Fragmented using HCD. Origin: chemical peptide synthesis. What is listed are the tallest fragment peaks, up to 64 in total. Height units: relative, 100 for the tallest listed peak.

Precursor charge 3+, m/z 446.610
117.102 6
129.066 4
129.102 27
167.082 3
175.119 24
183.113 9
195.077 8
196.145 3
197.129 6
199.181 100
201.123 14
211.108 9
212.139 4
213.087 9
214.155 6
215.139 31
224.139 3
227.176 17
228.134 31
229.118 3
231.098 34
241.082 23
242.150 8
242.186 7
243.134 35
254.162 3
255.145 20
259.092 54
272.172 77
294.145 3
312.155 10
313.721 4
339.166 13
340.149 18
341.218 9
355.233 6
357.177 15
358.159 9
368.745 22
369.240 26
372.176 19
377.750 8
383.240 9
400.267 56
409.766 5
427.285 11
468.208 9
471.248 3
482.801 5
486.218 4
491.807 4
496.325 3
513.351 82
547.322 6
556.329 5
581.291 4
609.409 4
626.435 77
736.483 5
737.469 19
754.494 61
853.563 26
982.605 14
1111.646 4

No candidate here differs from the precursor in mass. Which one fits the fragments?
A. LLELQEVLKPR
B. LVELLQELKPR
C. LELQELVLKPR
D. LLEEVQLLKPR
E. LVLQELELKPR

Final answer: D, LLEEVQLLKPR.

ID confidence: very high
Annotation:
* 175.119 = y(1)
* 272.172 = y(2)
* 400.267 = y(3)
* 513.351 = y(4)
* 626.435 = y(5)
* 313.721 = y(5)^2
* 754.494 = y(6)
* 377.750 = y(6)^2
* 853.563 = y(7)
* 427.285 = y(7)^2
* 982.605 = y(8)
* 491.807 = y(8)^2
* 1111.646 = y(9)
* 556.329 = y(9)^2
* 227.176 = b(2)
* 254.162 = y(2)-H2O
* 255.145 = y(2)-NH3
* 383.240 = y(3)-NH3
* 496.325 = y(4)-NH3
* 609.409 = y(5)-NH3
* 737.469 = y(6)-NH3
* 369.240 = y(6)-NH3^2
* 482.801 = y(8)-H2O^2
* 547.322 = y(9)-H2O^2
* 199.181 = a(2)
* 201.123 = internal-EV-CO
* 211.108 = internal-EV-H2O
* 214.155 = internal-QL-CO
* 215.139 = internal-LE-CO
* 228.134 = internal-VQ
* 229.118 = internal-EV
* 231.098 = internal-EE-CO
* 241.082 = internal-EE-H2O
* 242.150 = internal-QL
* 242.186 = internal-LK
* 243.134 = internal-LE
* 259.092 = internal-EE
* 339.166 = internal-EVQ-H2O
* 340.149 = internal-EEV-H2O
* 341.218 = internal-VQL
* 355.233 = internal-QLL
* 357.177 = internal-EVQ
* 358.159 = internal-EEV
* 372.176 = internal-LEE
* 471.248 = internal-LEEV
* 486.218 = internal-EEVQ